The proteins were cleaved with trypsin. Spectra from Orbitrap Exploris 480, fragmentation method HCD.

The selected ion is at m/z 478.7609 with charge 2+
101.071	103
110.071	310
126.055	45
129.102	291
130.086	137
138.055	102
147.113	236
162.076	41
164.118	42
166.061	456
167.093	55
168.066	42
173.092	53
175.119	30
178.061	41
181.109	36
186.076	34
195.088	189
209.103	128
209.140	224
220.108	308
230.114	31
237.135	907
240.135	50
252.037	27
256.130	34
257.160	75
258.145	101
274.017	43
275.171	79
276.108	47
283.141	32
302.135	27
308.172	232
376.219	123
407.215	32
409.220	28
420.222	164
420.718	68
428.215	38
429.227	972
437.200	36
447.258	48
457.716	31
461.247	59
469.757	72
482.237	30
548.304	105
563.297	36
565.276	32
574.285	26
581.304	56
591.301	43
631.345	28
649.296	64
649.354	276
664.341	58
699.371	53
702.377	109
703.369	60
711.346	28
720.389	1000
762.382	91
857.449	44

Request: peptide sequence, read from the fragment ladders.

In neutral form, the 2+ precursor at m/z 478.7609 has a mass of 955.507 Da.

y series, C-terminal end first, starting from the mass of water plus a proton (19.018):
y1 147.113: +128.095 = K
y2 275.171: +128.058 = Q
y3 376.219: +101.048 = T
y4 447.258: +71.039 = A
y5 548.304: +101.046 = T
y6 649.354: +101.050 = T
y7 720.389: +71.035 = A
y8 857.449: +137.060 = H
The last y ion falls 99.07 short of MH+, which corresponds to V

b ions read from the N-terminal end; the starting point is a proton (1.007):
b2 237.135: +236.128 = a gap that fits H + V (order open)
b3 308.172: +71.037 = A
b4 409.220: +101.048 = T
b6 581.304: +172.084 = a gap that fits A + T (order open)
Taking water and the last b ion from MH+ leaves 357.20 = a stretch of undetermined residues

Match: VHATTATQK, calculated mass 955.509 Da.

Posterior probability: 99%
Peak annotations: 147.113: y(1) | 275.171: y(2) | 376.219: y(3) | 447.258: y(4) | 548.304: y(5) | 649.354: y(6) | 720.389: y(7) | 857.449: y(8) | 429.227: y(8)++ | 237.135: b(2) | 308.172: b(3) | 409.220: b(4) | 581.304: b(6) | 129.102: y(1)-H2O | 130.086: y(1)-NH3 | 257.160: y(2)-H2O | 258.145: y(2)-NH3 | 631.345: y(6)-H2O | 702.377: y(7)-H2O | 703.369: y(7)-NH3 | 420.222: y(8)-H2O++ | 420.718: y(8)-NH3++ | 563.297: b(6)-H2O | 664.341: b(7)-H2O | 209.140: a(2) | 469.757: p-H2O++ | 173.092: internal-AT | 181.109: internal-HA-CO | 209.103: internal-HA | 230.114: internal-TQ | 101.071: Q immonium | 110.071: H immonium